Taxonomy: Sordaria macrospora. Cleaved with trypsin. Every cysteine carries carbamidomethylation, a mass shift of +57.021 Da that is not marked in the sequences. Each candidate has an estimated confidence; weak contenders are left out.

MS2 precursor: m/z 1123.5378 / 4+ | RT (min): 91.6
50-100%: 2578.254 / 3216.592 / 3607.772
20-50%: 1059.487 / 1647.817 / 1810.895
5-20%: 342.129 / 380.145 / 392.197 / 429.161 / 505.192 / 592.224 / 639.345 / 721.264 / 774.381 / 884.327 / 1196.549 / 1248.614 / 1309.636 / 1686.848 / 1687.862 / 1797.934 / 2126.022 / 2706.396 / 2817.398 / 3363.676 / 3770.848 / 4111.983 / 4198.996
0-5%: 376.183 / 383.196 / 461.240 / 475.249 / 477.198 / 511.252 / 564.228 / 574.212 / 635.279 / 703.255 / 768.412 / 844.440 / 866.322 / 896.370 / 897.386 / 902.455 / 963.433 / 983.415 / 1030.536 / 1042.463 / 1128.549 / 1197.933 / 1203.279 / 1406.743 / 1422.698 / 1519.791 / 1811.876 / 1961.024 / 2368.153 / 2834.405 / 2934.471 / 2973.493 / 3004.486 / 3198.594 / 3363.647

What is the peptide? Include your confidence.
YESPDEYPFFPDAVQKPLLESIDYPQILHPNNVCVNDK, probable, 90%

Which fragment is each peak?
342.13 PDE internal
376.18 y3
380.15 b3
392.20 PFF internal
429.16 ESPD internal
475.25 y4
477.20 b4
505.19 PDEY internal
511.25 PDAVQ internal
564.23 a5
574.21 b5-H2O
592.22 b5
635.28 y5
639.35 PDAVQK internal
703.26 b6-H2O
721.26 b6
866.32 b7-H2O
884.33 b7
1042.46 y9-NH3
1059.49 y9
1196.55 y10
1203.28 y31+++
1309.64 y11
1422.70 y12
1647.82 y14
1810.90 y15
2126.02 y18
2368.15 y20
2578.25 y22
2706.40 y23
2817.40 y24-NH3
2834.41 y24
3198.59 y28-H2O
3216.59 y28
3363.68 y29
3607.77 y31
3770.85 y32
4111.98 y35
4199.00 y36

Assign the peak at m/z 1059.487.
m/z 1059.487, ion y9, the last 9 residues (PNNVCVNDK), charge 1+.

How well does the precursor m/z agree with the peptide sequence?
The theoretical value, m/z 1123.5427, yields a relative error of -4.4 ppm.